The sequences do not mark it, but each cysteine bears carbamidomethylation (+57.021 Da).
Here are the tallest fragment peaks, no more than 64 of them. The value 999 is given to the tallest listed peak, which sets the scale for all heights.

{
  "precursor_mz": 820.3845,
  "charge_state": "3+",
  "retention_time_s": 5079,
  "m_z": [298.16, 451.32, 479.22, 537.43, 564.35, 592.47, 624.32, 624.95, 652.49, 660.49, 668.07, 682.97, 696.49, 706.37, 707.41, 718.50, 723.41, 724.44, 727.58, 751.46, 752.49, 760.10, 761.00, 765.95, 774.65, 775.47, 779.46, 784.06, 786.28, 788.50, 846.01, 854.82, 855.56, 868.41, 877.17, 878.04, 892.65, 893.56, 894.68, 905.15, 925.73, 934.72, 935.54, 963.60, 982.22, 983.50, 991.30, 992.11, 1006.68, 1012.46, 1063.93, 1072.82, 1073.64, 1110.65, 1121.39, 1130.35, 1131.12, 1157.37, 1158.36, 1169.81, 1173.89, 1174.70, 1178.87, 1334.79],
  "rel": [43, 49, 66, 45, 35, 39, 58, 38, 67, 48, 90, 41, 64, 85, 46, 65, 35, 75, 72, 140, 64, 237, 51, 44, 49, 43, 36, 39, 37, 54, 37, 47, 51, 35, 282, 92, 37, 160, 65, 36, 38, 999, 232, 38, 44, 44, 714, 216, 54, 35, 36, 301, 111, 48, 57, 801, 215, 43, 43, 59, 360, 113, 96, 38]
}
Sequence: LSDYLDYAAISHFEQTESQNK (confidence 0.99)
Elemental formula: C108H159N27O39
Explained intensity: 58%
Cleavages seen: 13 of 20
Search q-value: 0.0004
Species: Mesomycoplasma hyopneumoniae
Measured neutral mass: 2458.132 Da
Residues the ladder does not order: Y7-A8, E14-Q15, T16-K21
Interpreted peaks: b3-H2O (298.16), b4 (479.22), b5 (592.47), y10++ (624.32), y11++ (668.07), y6 (706.37), y12++ (724.44), y13++ (760.10), y15++ (877.17), y16++ (934.72), y8 (963.60), y17++ (991.30), b9 (1012.46), y18++ (1072.82), y9 (1110.65), y19++ (1130.35), y20++ (1173.89), y11 (1334.79)

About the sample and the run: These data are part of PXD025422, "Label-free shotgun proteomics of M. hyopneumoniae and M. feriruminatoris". The study's record names Mesomycoplasma hyopneumoniae 232 and Mycoplasma feriruminatoris. The sample: strain: 232; material: cells; medium: Hayflick medium without glucose with 0.5% sodium pyruvate; time: 48 h growth. The peptides come from proteins digested with trypsin. Fragmentation was carried out by CID, with LTQ Orbitrap Velos as the instrument. Fragments were measured at unit resolution, so match them within 0.5 m/z.